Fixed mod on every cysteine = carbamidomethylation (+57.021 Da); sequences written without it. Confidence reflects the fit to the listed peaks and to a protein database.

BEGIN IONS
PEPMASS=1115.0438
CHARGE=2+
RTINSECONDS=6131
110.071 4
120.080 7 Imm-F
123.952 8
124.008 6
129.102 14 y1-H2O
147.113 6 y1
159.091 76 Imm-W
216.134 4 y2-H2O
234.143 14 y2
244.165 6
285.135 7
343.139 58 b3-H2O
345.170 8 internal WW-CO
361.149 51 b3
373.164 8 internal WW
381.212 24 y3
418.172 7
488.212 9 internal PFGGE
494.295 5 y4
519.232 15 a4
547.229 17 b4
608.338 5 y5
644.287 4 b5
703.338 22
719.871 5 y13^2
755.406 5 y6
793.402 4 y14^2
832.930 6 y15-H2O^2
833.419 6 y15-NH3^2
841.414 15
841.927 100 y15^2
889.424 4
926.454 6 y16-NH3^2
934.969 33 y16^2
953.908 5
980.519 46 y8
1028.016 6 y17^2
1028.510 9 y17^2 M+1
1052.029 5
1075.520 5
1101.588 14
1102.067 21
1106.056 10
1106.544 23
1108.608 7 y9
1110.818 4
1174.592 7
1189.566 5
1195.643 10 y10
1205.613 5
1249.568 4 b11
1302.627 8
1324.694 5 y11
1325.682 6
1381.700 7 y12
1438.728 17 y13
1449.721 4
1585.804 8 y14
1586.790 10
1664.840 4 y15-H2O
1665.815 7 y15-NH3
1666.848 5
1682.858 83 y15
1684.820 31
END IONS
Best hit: SSWWPFGGESKPQFNIFSK [almost certain, 99%]
Modified residues: none
Elemental formula: C107H145N25O28
Calculated mass: 2228.0691 Da
Error: +1.8 ppm
Explained intensity: 74%
Bond coverage: 16 of 18
Observed mass: 2228.073 Da

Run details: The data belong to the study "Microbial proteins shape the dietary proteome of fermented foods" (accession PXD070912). Bead-beating lysis in 5% SDS, S-Trap digestion with trypsin, 1 µg peptides on 75 cm PepMap C18 nanoLC, 140 min gradient, Orbitrap Exploris 480 DDA top-15. Experimental condition: material: tempeh; extract: SDS lysate, S-Trap tryptic peptides. enzyme=trypsin. Tandem mass spectra were obtained on Orbitrap Exploris 480 by means of HCD fragmentation.